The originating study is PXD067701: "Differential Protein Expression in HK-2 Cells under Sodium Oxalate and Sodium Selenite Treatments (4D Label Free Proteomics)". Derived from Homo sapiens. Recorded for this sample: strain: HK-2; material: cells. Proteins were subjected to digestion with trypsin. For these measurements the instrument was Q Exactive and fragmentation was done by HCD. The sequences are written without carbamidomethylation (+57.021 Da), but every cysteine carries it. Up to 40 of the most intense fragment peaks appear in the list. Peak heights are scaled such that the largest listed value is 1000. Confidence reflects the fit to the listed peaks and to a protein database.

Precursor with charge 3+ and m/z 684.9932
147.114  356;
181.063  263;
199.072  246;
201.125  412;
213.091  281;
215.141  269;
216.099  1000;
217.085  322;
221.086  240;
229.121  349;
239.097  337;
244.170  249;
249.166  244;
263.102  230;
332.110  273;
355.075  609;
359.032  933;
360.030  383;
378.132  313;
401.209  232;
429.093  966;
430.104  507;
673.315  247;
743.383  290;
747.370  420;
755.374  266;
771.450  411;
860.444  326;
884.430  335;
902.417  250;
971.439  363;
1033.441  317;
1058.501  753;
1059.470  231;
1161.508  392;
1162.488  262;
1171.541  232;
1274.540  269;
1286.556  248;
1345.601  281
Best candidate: SQYSEIAIQMMMHMQPK, probability 90%
Elemental formula: C87H141N23O26S4; Theoretical neutral mass: 2051.9301 Da; Bonds covered: 7 of 16; Protein: Prosaposin (PSAP, P07602); Position in protein: 246-262; Species: Homo sapiens; Neutral mass: 2051.958 Da
Explained peaks: 147.114 y(1) +K; 244.170 y(2) +P; 902.417 y(7); 1033.441 y(8) +M; 1161.508 y(9) +Q; 1345.601 y(11) +AI; 673.315 y(11) 2+; 216.099 b(2) +SQ; 199.072 b(2)-NH3